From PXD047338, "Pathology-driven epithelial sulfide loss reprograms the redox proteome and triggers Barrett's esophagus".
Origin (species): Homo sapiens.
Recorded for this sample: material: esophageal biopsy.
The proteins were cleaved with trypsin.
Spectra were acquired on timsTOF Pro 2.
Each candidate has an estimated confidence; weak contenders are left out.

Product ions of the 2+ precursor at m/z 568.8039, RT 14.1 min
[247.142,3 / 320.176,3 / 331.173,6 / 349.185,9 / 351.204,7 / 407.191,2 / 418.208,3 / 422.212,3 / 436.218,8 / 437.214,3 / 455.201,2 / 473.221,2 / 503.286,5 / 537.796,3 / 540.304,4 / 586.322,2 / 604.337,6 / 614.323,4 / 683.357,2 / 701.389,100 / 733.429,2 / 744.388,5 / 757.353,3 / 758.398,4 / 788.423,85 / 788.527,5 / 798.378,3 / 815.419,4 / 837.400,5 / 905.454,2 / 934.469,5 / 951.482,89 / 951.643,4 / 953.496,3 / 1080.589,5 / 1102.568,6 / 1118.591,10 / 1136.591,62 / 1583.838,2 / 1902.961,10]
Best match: GKYSPTVQTR
Probability: 99%
Mods: none; Molecular formula: C49H81N15O16; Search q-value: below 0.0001; Protein match: Periplakin (PPL, O60437); Species: Homo sapiens; Measured neutral mass: 1135.593 Da; Residues whose order the peaks leave open: G1-K2, V7-R10
Peak annotations:
ion	m/z
y4	503.286
y5	604.337
y6	701.389
y6++	351.204
y7	788.423
y8	951.482
b3	349.185
b4	436.218
y5-H2O	586.322
y8-NH3	934.469
b3-H2O	331.173
b4-H2O	418.208